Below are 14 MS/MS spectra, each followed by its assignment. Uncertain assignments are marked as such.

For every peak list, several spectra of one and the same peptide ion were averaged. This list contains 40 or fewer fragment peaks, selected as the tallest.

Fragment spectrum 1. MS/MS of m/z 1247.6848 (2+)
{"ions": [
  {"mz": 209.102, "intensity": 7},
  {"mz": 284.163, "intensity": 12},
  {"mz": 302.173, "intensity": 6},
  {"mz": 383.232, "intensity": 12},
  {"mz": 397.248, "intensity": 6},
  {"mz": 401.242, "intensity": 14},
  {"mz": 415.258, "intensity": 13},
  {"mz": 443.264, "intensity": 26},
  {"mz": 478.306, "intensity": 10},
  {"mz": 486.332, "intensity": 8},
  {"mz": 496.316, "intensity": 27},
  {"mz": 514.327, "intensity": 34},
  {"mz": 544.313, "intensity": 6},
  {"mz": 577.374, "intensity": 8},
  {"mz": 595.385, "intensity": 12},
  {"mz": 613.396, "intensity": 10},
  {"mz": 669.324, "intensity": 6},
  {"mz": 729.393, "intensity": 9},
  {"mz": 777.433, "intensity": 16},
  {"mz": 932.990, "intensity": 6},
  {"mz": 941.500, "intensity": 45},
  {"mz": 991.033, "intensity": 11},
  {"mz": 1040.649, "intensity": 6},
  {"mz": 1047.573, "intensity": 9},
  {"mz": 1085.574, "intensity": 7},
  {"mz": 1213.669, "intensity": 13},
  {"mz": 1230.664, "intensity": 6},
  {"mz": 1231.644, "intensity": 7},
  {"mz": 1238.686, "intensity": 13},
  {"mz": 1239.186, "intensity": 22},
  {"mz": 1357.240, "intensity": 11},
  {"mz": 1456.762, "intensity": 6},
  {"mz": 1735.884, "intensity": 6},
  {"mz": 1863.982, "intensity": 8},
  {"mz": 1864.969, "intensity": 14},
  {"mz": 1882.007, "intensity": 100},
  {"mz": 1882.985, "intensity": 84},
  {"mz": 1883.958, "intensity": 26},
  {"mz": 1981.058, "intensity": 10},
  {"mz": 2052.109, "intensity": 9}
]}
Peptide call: VTTVLVPSQLQDKNNKGQTPAQK - 90%
Formula: C107H184N32O36
Bonds covered: 10 of 22
Annotated peaks: y17(2+) (941.500) | b5 (514.327) | b5-H2O (496.316) | y4 (443.264) | precursor-NH3(2+) (1239.186) | b4 (401.242) | y17-NH3 (1864.969) | y11 (1213.669) | precursor-H2O(2+) (1238.686) | int. TTVL (415.258) | b6-H2O (595.385) | b3-H2O (284.163) | b4-H2O (383.232) | y18(2+) (991.033) | y18 (1981.058) | b6 (613.396) | b19 (2052.109) | y19(2+) (1047.573) | y7 (729.393) | y17-H2O (1863.982) | a5 (486.332) | y10 (1085.574) | y5 (544.313) | y17-NH3(2+) (932.990) | int. PSQLQD (669.324) | b3 (302.173) | int. LVPS (397.248) | y13 (1456.762)

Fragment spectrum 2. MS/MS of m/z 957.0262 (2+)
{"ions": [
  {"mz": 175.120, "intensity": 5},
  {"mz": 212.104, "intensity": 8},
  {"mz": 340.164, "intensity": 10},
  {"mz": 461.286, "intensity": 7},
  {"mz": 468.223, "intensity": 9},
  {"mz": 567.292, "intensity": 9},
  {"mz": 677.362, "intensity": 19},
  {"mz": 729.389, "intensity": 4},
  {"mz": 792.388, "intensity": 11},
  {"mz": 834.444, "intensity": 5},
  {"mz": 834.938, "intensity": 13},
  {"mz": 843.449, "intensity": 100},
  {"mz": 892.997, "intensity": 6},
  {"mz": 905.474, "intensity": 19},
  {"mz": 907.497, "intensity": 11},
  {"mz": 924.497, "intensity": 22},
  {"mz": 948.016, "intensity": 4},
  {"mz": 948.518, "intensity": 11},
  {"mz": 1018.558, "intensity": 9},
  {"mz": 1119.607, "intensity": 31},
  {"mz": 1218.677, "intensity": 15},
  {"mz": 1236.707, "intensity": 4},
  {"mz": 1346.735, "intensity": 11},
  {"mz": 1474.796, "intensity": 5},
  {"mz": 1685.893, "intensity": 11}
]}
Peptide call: VKPNQQVTIIDSEGKTR - 99%
Formula: C81H141N25O28
Bonds covered: 12 of 16
Annotated peaks: y15(2+) (843.449) | y10 (1119.607) | y6 (677.362) | y8 (905.474) | y11 (1218.677) | y15-NH3(2+) (834.938) | y7 (792.388) | y12 (1346.735) | precursor-NH3(2+) (948.518) | y15 (1685.893) | y16(2+) (907.497) | int. PNQ (340.164) | y9 (1018.558) | int. PNQQV (567.292) | int. PNQQ (468.223) | int. PN (212.104) | y4 (461.286) | y1 (175.120) | y15-H2O(2+) (834.444) | y13 (1474.796) | b11 (1236.707) | y13-NH3(2+) (729.389)

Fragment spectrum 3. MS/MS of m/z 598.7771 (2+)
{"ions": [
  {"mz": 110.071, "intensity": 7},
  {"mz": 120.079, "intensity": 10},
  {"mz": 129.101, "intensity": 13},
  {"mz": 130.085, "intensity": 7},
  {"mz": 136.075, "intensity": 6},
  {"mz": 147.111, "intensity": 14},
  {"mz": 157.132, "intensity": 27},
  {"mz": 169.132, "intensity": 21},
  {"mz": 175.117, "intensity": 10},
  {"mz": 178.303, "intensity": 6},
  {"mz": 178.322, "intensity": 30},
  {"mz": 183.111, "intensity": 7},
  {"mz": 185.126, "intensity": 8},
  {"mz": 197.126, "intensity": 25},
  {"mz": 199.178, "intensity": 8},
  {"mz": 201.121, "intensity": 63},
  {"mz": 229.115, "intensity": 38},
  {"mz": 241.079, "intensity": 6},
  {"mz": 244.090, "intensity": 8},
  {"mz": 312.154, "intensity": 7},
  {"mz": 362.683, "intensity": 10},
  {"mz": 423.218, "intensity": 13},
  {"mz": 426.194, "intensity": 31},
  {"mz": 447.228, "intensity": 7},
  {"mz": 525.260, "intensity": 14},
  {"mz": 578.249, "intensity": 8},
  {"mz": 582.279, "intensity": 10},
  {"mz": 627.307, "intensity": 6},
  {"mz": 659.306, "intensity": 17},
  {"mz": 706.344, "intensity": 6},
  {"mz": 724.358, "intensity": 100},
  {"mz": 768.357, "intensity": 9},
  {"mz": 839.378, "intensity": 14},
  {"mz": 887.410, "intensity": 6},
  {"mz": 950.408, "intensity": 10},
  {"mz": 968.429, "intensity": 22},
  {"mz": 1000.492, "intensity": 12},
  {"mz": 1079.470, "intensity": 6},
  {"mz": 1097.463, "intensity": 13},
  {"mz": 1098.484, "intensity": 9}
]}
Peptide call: VEEDPGFFEK - 99%
Formula: C55H77N11O19
Bonds covered: 7 of 9
Annotated peaks: y6 (724.358) | a2 (201.121) | b2 (229.115) | y8 (968.429) | y1 (147.111) | y7 (839.378) | y1-H2O (129.101) | y9 (1097.463) | y3 (423.218) | y6(2+) (362.683) | immonium F (120.079) | y8-H2O (950.408) | y9 M+1 (1098.484) | int. PGFFE (578.249) | y1-NH3 (130.085) | y6-H2O (706.344) | y5 (627.307)

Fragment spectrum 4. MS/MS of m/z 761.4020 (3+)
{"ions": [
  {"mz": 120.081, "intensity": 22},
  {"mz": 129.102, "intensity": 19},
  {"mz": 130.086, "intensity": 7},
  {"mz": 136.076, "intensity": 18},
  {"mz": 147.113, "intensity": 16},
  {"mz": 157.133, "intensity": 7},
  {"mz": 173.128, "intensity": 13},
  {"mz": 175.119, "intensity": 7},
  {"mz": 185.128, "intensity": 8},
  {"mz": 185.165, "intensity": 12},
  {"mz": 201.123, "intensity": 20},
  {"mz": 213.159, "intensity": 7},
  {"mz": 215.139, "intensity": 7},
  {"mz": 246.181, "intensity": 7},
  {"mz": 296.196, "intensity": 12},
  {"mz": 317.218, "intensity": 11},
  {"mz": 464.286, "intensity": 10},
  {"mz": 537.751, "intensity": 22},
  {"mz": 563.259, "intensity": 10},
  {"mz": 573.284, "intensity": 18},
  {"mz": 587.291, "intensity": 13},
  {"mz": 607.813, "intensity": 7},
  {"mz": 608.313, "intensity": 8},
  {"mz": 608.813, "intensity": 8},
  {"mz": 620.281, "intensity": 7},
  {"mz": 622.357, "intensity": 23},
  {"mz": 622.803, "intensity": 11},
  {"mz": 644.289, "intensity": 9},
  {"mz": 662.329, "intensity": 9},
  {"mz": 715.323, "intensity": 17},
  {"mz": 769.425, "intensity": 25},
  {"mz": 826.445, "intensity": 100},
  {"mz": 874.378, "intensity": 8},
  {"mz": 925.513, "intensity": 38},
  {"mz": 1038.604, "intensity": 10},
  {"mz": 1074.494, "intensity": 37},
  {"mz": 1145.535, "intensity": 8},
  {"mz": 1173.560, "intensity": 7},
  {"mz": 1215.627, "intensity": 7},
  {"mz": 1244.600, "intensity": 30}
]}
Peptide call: VTESLKEGDDVALVGFGTFAVK - 99%
Formula: C103H164N24O34
Bonds covered: 12 of 21
Annotated peaks: y8 (826.445) | y9 (925.513) | b10 (1074.494) | b12 (1244.600) | y7 (769.425) | y6 (622.357) | b10(2+) (537.751) | immonium F (120.081) | b2 (201.123) | y1-H2O (129.102) | y1 (147.113) | a2 (173.128) | b11(2+) (587.291) | int. LV-CO (185.165) | y3 (317.218) | b12(2+) (622.803) | y10 (1038.604) | y4 (464.286) | int. AL (185.128) | y1-NH3 (130.086) | y2 (246.181) | b11 (1173.560) | int. LV (213.159) | int. AL-CO (157.133)

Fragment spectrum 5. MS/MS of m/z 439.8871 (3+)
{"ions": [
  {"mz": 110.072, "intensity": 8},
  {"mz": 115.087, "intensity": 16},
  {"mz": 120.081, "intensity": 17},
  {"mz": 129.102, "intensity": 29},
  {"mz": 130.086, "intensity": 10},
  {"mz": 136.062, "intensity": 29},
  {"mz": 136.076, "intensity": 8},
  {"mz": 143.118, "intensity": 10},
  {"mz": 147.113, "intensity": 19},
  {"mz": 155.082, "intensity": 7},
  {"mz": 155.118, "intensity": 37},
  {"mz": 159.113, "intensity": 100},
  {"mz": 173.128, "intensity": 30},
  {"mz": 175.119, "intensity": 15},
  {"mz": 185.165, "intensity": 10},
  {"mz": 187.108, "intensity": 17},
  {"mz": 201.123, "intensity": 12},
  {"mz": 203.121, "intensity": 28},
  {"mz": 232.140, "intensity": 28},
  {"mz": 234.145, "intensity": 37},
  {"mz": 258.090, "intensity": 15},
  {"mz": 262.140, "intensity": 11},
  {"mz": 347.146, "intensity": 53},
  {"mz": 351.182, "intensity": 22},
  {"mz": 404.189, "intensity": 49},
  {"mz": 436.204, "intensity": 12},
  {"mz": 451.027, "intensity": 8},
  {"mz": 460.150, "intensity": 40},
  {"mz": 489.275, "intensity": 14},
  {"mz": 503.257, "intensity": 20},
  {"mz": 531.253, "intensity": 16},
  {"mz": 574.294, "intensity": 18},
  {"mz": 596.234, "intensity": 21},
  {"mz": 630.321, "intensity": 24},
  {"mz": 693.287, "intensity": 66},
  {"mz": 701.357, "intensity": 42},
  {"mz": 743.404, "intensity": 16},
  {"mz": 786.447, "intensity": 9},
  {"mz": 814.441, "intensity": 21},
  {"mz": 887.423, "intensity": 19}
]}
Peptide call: VMSLGEPDEKGR - 90%
Formula: C54H92N16O20S
Bonds covered: 5 of 11
Annotated peaks: y6 (701.357) | a2 (203.121) | y2 (232.140) | y6(2+) (351.182) | y8 (887.423) | y1 (175.119) | y4 (489.275)

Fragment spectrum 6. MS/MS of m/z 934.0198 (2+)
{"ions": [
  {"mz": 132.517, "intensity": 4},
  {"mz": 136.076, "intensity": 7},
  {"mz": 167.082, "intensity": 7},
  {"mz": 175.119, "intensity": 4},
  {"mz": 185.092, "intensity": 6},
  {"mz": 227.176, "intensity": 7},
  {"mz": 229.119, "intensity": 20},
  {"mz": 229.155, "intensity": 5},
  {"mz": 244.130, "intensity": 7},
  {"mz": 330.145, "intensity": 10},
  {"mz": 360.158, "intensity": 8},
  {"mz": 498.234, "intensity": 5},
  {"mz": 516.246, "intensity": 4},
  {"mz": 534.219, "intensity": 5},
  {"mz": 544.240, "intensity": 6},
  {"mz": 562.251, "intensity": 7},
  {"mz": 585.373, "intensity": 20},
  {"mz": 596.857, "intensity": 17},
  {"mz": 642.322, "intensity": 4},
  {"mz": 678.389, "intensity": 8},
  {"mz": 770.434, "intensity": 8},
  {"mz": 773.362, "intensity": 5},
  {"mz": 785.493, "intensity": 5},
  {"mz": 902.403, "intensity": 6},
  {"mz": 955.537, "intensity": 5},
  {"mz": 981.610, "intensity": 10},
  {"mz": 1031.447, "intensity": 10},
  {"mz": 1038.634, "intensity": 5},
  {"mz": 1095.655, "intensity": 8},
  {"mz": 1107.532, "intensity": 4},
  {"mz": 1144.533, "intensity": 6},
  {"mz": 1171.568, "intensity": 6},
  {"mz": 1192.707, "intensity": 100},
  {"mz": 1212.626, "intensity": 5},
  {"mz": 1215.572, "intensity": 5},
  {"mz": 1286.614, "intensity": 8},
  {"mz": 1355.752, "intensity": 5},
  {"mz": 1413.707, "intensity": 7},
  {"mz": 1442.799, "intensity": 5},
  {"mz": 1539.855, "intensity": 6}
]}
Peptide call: VDLPSYPGGPVTVPLTVR - 99%
Formula: C86H139N21O25
Bonds covered: 10 of 17
Annotated peaks: y12 (1192.707) | int. DL (229.119) | y5 (585.373) | y12(2+) (596.857) | y9 (981.610) | y13(2+) (678.389) | y15(2+) (770.434) | y11 (1095.655) | int. PS-H2O (167.082) | immonium Y (136.076) | int. PS (185.092) | y15 (1539.855) | y7 (785.493) | y10 (1038.634) | y14 (1442.799) | y1 (175.119)

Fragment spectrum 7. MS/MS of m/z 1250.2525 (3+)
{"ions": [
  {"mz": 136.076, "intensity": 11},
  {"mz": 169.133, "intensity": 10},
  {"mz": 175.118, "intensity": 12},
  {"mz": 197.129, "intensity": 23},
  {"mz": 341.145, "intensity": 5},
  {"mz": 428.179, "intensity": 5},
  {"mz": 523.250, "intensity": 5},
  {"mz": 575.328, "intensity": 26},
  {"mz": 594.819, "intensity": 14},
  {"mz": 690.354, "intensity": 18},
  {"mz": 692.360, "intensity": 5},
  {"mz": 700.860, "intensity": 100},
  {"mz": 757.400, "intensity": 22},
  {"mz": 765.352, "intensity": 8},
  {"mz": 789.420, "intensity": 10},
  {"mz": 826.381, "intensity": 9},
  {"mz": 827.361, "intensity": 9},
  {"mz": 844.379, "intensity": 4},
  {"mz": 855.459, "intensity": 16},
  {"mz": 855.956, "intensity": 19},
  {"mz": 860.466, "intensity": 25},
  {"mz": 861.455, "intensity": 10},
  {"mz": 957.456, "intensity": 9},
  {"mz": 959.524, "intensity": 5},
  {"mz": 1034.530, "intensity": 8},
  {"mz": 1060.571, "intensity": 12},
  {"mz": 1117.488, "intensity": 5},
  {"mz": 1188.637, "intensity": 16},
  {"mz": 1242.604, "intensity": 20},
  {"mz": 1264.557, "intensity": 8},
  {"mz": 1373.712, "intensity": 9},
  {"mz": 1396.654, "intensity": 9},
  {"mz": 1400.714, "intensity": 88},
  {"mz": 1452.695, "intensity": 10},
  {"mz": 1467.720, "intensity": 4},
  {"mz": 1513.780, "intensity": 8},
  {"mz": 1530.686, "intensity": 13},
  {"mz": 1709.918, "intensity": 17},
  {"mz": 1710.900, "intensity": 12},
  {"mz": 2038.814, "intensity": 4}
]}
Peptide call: VGAN(deam)SDGSGVLC(cam)FPASGDSMEPVIPDGATVAVDTGNKR - 90%
Formula: C156H250N44O59S2
Bonds covered: 13 of 37
Annotated peaks: y14(2+) (700.860) | y14 (1400.714) | y5 (575.328) | y8 (860.466) | int. PV (197.129) | y15(2+) (757.400) | y25(2+) (1242.604) | y17(2+) M+1 (855.956) | y6 (690.354) | y17 (1709.918) | y17(2+) (855.459) | y12 (1188.637) | y12(2+) (594.819) | y1 (175.118) | y17 M+1 (1710.900) | y10 (1060.571) | y28(2+) (1452.695) | int. PV-CO (169.133) | y7 (789.420) | y8 M+1 (861.455) | b10-H2O (827.361) | y15 (1513.780) | int. PASGD (428.179) | int. PDGA (341.145) | y9 (959.524)

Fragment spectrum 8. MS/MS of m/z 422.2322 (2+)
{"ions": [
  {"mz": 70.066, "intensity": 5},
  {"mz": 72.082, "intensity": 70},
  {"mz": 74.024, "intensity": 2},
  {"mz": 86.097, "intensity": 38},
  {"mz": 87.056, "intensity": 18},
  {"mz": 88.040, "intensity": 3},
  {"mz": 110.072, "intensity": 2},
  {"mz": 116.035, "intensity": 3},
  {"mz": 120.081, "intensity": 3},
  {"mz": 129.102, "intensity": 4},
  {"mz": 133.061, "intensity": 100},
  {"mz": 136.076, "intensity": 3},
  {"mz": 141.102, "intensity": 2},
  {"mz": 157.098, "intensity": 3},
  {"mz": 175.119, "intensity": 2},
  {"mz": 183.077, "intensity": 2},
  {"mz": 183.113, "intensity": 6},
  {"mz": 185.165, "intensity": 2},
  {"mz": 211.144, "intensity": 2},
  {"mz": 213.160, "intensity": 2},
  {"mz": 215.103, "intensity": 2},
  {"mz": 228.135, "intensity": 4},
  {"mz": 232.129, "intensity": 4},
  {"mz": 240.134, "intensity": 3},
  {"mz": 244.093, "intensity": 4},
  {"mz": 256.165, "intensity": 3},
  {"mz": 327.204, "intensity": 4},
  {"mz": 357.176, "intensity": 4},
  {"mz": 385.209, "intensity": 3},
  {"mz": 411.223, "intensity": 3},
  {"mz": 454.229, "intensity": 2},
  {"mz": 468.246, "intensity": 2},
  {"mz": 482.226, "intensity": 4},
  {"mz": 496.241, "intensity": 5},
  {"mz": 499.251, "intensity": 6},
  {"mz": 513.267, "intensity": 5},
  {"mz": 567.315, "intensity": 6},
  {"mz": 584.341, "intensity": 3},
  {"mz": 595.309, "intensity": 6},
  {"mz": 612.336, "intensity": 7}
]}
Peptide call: VGVENLVN - 99%
Formula: C36H62N10O13
Bonds covered: 6 of 7
Annotated peaks: y1 (133.061) | immonium V (72.082) | immonium L/I (86.097) | immonium N (87.056) | b6 (612.336) | b5 (499.251) | b6-NH3 (595.309) | y2 (232.129) | b5-NH3 (482.226) | a2 (129.102) | int. ENL (357.176) | int. EN (244.093) | y3-H2O (327.204) | int. NL (228.135) | b2 (157.098) | b3 (256.165) | y1-NH3 (116.035) | b4 (385.209) | a6 (584.341) | int. LV-CO (185.165) | y2-NH3 (215.103) | int. LV (213.160)

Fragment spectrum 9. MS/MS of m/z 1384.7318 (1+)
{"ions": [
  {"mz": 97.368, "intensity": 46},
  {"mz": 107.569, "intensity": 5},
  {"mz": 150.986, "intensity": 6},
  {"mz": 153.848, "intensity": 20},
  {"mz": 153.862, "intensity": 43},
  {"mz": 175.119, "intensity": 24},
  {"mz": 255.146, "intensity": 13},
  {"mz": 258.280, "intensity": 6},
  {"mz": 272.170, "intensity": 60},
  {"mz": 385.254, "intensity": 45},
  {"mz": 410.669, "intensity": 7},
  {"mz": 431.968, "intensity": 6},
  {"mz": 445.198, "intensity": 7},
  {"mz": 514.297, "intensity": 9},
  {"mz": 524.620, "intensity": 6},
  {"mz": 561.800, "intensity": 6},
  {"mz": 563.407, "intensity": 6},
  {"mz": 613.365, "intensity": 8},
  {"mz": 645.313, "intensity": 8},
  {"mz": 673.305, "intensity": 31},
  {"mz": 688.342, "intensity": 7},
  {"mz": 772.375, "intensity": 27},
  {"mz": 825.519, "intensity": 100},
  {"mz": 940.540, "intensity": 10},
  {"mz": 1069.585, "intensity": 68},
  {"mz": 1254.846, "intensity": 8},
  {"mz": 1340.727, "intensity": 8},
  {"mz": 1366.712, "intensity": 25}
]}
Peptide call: VTDEDLVVEIPR - 99%
Formula: C60H101N15O22
Bonds covered: 9 of 11
Annotated peaks: y7 (825.519) | y9 (1069.585) | y2 (272.170) | y3 (385.254) | b6 (673.305) | b7 (772.375) | precursor-H2O (1366.712) | y1 (175.119) | y8 (940.540) | y4 (514.297) | a6 (645.313) | y5 (613.365) | b4 (445.198)

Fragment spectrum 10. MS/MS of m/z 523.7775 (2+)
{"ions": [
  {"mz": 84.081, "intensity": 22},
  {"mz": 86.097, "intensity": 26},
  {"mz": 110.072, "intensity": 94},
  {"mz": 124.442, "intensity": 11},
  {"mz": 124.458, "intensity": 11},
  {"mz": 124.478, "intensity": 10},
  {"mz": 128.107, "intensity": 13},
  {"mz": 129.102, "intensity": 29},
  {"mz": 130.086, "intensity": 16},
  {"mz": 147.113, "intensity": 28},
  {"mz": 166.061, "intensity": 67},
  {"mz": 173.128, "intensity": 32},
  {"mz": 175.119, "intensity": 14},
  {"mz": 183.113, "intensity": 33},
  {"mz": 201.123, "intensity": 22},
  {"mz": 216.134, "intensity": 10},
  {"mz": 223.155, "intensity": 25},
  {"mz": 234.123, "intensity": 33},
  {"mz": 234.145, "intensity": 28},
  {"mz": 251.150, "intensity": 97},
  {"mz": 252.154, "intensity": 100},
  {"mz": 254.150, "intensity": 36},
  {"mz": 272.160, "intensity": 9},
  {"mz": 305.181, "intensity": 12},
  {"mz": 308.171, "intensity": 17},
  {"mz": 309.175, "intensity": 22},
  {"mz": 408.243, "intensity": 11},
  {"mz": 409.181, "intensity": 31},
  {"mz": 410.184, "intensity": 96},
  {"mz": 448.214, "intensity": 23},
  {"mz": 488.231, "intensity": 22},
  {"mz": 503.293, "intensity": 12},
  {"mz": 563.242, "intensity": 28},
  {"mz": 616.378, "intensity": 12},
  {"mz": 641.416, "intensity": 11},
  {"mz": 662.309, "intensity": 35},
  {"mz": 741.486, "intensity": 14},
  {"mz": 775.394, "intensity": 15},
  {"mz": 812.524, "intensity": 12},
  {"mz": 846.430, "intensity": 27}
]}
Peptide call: VTALVDEGSR - 99%
Formula: C43H75N13O17
Bonds covered: 6 of 9
Annotated peaks: b3-H2O (254.150) | y6 (662.309) | b2-H2O (183.113) | a2 (173.128) | y5 (563.242) | y8 (846.430) | immonium L/I (86.097) | y4 (448.214) | b2 (201.123) | y7 (775.394) | y1 (175.119) | b3 (272.160)

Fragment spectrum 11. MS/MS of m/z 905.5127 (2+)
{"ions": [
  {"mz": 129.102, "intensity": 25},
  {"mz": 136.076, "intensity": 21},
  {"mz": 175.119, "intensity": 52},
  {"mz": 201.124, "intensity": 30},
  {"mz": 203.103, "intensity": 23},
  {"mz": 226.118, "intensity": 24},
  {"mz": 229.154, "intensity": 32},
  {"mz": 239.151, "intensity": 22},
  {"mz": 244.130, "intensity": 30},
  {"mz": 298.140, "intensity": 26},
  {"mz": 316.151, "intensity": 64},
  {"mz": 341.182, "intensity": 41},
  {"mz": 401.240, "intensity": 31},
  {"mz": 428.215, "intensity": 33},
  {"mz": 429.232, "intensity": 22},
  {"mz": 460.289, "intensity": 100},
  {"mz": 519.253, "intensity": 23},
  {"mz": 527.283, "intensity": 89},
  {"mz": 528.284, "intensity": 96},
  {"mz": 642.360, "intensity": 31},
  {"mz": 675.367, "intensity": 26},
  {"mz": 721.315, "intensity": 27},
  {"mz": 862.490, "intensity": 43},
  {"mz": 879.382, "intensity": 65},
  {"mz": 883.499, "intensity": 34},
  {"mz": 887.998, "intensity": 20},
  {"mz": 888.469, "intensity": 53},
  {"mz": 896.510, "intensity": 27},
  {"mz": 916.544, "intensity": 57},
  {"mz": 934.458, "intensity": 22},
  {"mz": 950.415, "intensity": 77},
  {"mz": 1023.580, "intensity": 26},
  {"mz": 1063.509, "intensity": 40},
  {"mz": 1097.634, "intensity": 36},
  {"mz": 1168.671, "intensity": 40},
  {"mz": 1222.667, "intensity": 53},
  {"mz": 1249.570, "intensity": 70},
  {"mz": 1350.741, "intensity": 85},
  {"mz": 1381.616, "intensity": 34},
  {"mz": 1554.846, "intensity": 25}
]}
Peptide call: VRGTVEAPQLLADITAR - 90%
Formula: C78H136N24O25
Bonds covered: 5 of 16
Annotated peaks: y4 (460.289) | b13 (1350.741) | y1 (175.119) | y11 (1168.671) | y10 (1097.634) | b6 (642.360) | precursor-H2O(2+) (896.510) | int. EAP (298.140) | y15 (1554.846) | b2-NH3 (239.151)

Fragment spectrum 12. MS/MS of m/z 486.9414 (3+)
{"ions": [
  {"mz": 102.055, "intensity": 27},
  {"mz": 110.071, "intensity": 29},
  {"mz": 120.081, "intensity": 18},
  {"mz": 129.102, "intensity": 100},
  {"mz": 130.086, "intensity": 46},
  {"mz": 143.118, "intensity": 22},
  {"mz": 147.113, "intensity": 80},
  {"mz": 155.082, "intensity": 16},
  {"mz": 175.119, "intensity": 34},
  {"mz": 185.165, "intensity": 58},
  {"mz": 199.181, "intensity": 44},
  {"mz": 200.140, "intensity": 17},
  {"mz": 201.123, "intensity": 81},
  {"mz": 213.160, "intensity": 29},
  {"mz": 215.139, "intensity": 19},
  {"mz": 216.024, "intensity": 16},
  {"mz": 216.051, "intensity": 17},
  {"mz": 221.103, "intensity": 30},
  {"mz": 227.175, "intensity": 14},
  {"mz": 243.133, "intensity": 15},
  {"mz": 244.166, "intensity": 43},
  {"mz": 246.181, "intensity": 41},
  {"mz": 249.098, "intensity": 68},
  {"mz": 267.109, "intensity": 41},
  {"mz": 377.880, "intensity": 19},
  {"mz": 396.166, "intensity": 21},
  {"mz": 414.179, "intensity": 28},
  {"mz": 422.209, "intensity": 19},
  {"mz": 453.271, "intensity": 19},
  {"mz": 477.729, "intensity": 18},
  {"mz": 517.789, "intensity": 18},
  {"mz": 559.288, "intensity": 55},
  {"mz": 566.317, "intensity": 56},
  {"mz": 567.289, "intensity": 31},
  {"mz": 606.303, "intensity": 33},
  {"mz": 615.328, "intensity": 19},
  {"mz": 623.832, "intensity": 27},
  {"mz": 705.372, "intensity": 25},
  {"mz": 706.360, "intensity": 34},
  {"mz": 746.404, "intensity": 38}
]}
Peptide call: VLLGENKVC(cam)GLTR - 90%
Formula: C62H111N19O19S
Bonds covered: 5 of 12
Annotated peaks: a2 (185.165) | y1 (175.119) | y5 (606.303) | y10(2+) (567.289) | b2 (213.160) | y11(2+) (623.832) | immonium E (102.055) | y6 (705.372)

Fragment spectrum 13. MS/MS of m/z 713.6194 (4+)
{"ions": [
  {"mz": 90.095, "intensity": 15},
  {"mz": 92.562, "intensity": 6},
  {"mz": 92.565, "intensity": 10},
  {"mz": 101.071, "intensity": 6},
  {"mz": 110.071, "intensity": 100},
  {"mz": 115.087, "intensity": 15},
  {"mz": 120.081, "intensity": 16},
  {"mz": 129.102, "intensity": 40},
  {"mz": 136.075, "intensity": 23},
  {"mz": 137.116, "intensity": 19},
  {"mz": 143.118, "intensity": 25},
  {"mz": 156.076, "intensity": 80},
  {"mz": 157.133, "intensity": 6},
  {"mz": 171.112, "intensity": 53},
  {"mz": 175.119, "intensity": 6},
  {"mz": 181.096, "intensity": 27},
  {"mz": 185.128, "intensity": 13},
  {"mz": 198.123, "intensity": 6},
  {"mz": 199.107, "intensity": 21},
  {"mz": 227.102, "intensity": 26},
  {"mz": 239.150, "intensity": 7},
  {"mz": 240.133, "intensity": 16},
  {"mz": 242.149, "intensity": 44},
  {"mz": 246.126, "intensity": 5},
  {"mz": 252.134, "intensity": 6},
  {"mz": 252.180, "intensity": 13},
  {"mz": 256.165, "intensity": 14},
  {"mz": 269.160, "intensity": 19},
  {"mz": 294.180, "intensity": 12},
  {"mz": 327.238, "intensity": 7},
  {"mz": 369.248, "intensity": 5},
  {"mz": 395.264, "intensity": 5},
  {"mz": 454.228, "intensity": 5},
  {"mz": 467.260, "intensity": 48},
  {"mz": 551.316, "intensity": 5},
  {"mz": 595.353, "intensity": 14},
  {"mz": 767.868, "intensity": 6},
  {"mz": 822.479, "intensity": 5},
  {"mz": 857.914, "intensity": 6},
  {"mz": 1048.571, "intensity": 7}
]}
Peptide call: VAALLCHDTFTHPQPTAPEVQKPTLH - 90%
Formula: C128H199N35O37S
Bonds covered: 9 of 25
Annotated peaks: immonium H (110.071) | y1 (156.076) | b2 (171.112) | y4 (467.260) | b3 (242.149) | int. PT-H2O (181.096) | int. PE (227.102) | a2 (143.118) | int. PT (199.107) | y2 (269.160) | immonium F (120.081) | y5 (595.353) | int. AAL (256.165) | int. AL (185.128) | y9 (1048.571) | b14(2+) (767.868) | b16-H2O(2+) (857.914) | immonium Q (101.071) | int. AL-CO (157.133) | y7 (822.479) | int. AALL (369.248) | int. PEVQ (454.228)

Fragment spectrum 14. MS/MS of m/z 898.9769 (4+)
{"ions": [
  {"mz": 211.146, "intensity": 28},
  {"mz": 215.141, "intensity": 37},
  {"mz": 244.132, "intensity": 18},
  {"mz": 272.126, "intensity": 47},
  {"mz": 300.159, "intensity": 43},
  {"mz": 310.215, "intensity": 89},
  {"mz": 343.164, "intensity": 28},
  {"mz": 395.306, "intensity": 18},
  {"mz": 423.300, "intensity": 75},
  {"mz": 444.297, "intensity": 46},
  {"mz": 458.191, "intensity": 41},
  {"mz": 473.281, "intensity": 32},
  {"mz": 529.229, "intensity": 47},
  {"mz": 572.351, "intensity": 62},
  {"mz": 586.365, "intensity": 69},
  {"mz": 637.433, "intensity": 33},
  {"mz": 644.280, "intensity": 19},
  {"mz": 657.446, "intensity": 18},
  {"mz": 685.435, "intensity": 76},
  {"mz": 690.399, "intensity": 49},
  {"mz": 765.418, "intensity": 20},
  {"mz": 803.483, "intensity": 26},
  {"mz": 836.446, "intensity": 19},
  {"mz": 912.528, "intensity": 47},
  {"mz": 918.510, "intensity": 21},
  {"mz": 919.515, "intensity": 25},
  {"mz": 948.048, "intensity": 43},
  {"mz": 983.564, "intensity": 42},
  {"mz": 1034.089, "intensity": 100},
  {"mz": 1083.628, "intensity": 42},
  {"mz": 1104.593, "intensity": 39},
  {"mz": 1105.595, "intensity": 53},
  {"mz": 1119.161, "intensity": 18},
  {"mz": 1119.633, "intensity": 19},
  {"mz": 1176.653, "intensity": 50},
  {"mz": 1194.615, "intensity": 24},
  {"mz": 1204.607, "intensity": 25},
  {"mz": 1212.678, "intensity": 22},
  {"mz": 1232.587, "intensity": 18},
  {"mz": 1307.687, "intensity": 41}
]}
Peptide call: VAELTGGDSLKSNIQLVFNN(deam)AILASEIAKEYQR - 25% or VAELTGGDSLKSNIQLVFN(deam)NAILASEIAKEYQR - 25% or VAELTGGDSLKSN(deam)IQLVFNNAILASEIAKEYQR - 10% or something else - 40%
Annotated peaks (top candidate): y9-H2O (1105.595) | b3 (300.159) | y11 (1307.687) | y19(2+) (1104.593) | y10 (1194.615)

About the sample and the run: The origin of the sample is Escherichia coli. Fragmentation mode: HCD.